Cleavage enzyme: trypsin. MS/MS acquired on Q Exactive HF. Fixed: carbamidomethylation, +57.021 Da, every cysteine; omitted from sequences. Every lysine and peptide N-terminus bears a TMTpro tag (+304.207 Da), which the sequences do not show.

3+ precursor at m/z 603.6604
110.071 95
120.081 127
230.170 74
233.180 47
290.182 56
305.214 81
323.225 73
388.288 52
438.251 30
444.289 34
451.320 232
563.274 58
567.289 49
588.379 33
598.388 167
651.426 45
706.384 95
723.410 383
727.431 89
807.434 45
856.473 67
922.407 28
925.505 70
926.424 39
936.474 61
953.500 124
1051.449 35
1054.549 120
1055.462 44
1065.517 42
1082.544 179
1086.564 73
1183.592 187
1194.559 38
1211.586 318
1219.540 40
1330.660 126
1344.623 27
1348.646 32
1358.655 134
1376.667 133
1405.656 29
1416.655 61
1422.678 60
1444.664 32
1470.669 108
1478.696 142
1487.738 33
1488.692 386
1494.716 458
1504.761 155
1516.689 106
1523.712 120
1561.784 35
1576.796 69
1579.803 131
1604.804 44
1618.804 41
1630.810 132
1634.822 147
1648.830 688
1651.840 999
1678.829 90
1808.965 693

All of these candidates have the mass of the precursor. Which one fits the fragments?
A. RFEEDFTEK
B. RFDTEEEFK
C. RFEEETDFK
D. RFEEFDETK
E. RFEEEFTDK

RFDTEEEFK, listed as B. b and y ion matches: 3 for A, 10 for B, 5 for C, 3 for D and 3 for E.

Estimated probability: 99%
Peak labels: y1 (451.320), y2 (598.388), y3 (727.431), y4 (856.473), y6 (1086.564), b3 (723.410), b5 (953.500), b6 (1082.544), b7 (1211.586), b8 (1358.655), y8-H2O (1330.660), b3-NH3 (706.384), b4-NH3 (807.434), b5-NH3 (936.474), b6-NH3 (1065.517), b7-NH3 (1194.559), a5 (925.505), a6 (1054.549), a7 (1183.592), prec (1808.965), Imm-F (120.081), tag ion (305.214)